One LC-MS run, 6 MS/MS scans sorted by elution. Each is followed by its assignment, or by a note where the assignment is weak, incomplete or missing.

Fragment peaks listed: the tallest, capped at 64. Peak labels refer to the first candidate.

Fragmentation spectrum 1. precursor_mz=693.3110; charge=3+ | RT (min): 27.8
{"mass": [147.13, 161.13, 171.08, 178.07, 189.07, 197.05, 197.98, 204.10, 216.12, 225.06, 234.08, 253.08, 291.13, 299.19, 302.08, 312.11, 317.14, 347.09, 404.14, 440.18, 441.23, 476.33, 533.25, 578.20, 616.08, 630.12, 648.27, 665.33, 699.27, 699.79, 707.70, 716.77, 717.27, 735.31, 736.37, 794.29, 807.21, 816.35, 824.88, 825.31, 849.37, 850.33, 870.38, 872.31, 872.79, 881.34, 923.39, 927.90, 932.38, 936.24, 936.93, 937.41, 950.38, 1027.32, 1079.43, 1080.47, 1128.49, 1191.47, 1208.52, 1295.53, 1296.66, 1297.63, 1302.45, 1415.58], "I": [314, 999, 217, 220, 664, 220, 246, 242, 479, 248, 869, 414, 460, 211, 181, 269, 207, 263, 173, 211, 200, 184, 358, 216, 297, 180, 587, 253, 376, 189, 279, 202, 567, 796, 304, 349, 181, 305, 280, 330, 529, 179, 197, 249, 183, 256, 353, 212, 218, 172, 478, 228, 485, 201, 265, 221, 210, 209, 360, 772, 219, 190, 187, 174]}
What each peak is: 147.13 y1, 234.08 y2, 347.09 y3, 533.25 y4, 648.27 y5, 735.31 y6, 849.37 y7, 950.38 y8, 1079.43 y9, 1208.52 y10, 1295.53 y11, 717.27 y12 2+, 825.31 y14 2+, 881.34 y15 2+, 189.07 b2, 317.14 b3, 870.38 b8, 1128.49 b10, 923.39 b16 2+, 932.38 y8-H2O, 1191.47 y10-NH3, 1415.58 y12-NH3, 872.31 y15-H2O 2+, 171.08 b2-H2O, 299.19 b3-H2O, 161.13 a2, 736.37 y6 isotope, 850.33 y7 isotope, 1080.47 y9 isotope, 1296.66 y11 isotope
Likeliest peptide: TSQLTDHSEETNSDE[+57.0215]LSK (45%); else TSQLTDHSEETNSD[+57.0215]ELSK (30%); else none of these (25%)
These differ only in where the modification sits.

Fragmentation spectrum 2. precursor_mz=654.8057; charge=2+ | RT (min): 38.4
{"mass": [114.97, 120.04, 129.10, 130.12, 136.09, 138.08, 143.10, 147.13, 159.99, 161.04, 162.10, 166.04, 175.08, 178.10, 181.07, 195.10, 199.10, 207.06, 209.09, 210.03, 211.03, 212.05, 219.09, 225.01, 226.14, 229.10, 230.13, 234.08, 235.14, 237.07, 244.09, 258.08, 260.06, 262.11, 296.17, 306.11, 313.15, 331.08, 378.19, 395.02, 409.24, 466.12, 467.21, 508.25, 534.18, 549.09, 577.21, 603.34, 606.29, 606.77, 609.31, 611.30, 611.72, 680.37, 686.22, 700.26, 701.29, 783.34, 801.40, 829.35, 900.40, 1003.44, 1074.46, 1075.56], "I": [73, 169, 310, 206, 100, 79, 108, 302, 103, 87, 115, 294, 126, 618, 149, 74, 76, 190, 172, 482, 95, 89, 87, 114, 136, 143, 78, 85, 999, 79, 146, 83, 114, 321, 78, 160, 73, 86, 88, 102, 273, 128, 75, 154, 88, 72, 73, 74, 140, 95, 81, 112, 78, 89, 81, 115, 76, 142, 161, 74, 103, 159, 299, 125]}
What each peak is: 147.13 y1, 262.11 y2, 409.24 y3, 508.25 y4, 609.31 y5, 680.37 y6, 1003.44 y8, 1074.46 y9, 606.29 y10 2+, 235.14 b2, 306.11 b3, 466.12 b4, 700.26 b6, 801.40 b7, 900.40 b8, 129.10 y1-H2O, 244.09 y2-H2O, 296.17 y5-H2O 2+, 611.30 b5-H2O, 783.34 b7-H2O, 207.06 a2, 120.04 Imm-F, 136.09 Imm-Y, 1075.56 y9 isotope
Likeliest peptide: PHAC[+57.0215]YATVFDK (99%)
Formula: C59H85N15O17S; Monoisotopic mass: 1307.5969 Da; Intensity explained: 49%; Cleavage: one end was not made by the enzyme

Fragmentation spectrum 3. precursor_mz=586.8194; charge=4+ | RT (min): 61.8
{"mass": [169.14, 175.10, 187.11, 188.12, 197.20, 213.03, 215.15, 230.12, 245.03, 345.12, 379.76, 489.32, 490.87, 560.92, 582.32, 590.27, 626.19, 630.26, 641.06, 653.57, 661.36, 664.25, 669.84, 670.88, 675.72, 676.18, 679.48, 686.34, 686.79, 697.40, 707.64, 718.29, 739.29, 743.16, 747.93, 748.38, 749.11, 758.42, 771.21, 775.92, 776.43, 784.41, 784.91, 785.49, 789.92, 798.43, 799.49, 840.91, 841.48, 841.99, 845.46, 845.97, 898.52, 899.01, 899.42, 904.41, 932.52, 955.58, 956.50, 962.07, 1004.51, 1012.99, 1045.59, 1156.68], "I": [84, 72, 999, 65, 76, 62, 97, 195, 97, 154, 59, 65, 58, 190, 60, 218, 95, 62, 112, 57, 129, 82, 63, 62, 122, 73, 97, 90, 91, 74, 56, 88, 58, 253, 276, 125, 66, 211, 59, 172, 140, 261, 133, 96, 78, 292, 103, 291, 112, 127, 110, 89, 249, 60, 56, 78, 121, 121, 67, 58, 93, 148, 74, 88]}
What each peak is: 175.10 y1, 187.11 y3 2+, 590.27 y10 2+, 641.06 y11 2+, 747.93 y13 2+, 798.43 y14 2+, 748.38 b5, 1045.59 b8-H2O, 630.26 b10-H2O 2+
Likeliest peptide: WLWDFTITTLALTFLFQAR picked at isotope +1 (25%); else none of these (75%)

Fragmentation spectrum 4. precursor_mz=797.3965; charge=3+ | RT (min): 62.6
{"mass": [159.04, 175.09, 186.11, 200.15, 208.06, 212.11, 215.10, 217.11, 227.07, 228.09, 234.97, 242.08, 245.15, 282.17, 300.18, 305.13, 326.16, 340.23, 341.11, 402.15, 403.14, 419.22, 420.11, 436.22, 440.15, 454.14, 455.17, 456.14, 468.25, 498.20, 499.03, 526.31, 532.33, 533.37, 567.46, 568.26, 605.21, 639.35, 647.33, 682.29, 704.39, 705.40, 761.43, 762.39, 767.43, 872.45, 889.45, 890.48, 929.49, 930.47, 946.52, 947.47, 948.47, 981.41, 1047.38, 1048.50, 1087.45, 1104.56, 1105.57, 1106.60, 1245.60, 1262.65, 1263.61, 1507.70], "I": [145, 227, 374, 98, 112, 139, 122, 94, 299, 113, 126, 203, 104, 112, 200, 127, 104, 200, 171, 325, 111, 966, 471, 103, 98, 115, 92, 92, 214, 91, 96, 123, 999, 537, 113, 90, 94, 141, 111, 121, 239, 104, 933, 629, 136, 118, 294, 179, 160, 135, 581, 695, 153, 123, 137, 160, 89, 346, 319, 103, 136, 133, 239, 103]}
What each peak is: 175.09 y1, 419.22 y3, 532.33 y4, 647.33 y5, 704.39 y6, 761.43 y7, 889.45 y8, 946.52 y9, 1104.56 y11, 1262.65 y13, 186.11 b2, 300.18 b3, 526.31 b5, 639.35 b6, 767.43 b7, 981.41 b9, 305.13 y2-NH3, 929.49 y9-NH3, 1245.60 y13-NH3, 1507.70 y15-NH3, 282.17 b3-H2O, 872.45 b18 2+ or y8-NH3, 890.48 y8 isotope
Likeliest peptide: GKNPELQVDFGTGTGQGGDIPFR (99%)
Formula: C104H160N30O35; Monoisotopic mass: 2389.1662 Da; Intensity explained: 48%; Cleavage: one end was not made by the enzyme

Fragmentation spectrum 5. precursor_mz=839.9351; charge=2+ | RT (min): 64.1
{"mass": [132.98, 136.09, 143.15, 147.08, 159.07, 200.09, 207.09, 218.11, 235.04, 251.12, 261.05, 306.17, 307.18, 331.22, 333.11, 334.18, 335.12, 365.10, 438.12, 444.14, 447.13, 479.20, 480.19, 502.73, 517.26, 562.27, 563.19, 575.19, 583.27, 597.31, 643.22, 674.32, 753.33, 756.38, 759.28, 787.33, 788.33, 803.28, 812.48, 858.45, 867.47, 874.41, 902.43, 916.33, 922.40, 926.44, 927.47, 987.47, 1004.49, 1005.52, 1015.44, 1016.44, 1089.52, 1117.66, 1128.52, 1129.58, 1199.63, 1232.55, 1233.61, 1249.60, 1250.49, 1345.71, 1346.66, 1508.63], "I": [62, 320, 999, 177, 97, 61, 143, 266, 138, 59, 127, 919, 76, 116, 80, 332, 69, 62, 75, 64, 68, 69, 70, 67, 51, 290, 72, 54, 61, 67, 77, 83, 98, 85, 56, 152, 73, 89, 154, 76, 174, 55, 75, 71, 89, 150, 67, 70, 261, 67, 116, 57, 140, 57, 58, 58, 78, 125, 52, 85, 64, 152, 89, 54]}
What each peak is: 147.08 y1, 218.11 y2, 331.22 y3, 753.33 y6, 867.47 y7, 1004.49 y8, 502.73 y8 2+, 1117.66 y9, 1232.55 y10, 1345.71 y11, 1508.63 y12, 334.18 b2, 447.13 b3, 562.27 b4, 812.48 b6, 926.44 b7, 1089.52 b8, 1249.60 b9, 200.09 y2-H2O, 987.47 y8-NH3, 143.15 a1, 306.17 a2, 136.09 Imm-Y, 563.19 b4 isotope, 927.47 b7 isotope, 1005.52 y8 isotope, 1233.61 y10 isotope, 1250.49 b9 isotope, 1346.66 y11 isotope
Likeliest peptide: [+57.0215]-LYLDIHNYC[+57.0215]VLAK (85%); else none of these (15%)
Formula: C77H119N19O21S; Monoisotopic mass: 1677.8549 Da; Intensity explained: 67%

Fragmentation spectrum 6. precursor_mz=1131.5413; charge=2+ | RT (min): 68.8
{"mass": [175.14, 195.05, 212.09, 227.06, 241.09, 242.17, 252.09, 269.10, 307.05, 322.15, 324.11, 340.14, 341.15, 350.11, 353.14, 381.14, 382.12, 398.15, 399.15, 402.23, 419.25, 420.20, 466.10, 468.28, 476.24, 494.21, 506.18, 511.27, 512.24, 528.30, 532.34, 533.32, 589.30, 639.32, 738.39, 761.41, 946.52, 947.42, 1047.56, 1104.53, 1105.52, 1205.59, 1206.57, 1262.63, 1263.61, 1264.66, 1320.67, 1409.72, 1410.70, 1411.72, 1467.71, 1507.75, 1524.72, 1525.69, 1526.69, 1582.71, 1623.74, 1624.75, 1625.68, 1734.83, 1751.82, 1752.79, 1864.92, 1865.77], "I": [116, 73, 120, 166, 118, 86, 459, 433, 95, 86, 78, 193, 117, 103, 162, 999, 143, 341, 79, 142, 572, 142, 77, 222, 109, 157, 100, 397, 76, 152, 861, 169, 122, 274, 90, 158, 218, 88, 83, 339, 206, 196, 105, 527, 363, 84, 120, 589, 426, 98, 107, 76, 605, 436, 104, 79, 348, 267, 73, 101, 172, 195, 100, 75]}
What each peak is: 175.14 y1, 322.15 y2, 419.25 y3, 532.34 y4, 761.41 y7, 946.52 y9, 1047.56 y10, 1104.53 y11, 1205.59 y12, 1262.63 y13, 1409.72 y14, 1524.72 y15, 1623.74 y16, 1751.82 y17, 1864.92 y18, 269.10 b2, 398.15 b3, 511.27 b4, 639.32 b5, 738.39 b6, 402.23 y3-NH3, 1507.75 y15-NH3, 1734.83 y17-NH3, 252.09 b2-NH3, 381.14 b3-NH3, 494.21 b4-NH3, 241.09 a2, 382.12 b3-NH3 isotope, 399.15 b3 isotope, 420.20 y3 isotope, 512.24 b4 isotope, 533.32 y4 isotope, 947.42 y9 isotope, 1105.52 y11 isotope, 1206.57 y12 isotope, 1263.61 y13 isotope, 1410.70 y14 isotope, 1525.69 y15 isotope, 1624.75 y16 isotope, 1752.79 y17 isotope, 1865.77 y18 isotope
Likeliest peptide: [+57.0215]-NPELQVDFGTGTGQGGDIPFR (50%); else NPE[+57.0215]LQVDFGTGTGQGGDIPFR (10%); else none of these (40%)
These differ only in where the modification sits.

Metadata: Proteins were cut into peptides with trypsin. Ion dissociation was performed by HCD. MS2 resolution: low (0.5 m/z tolerance).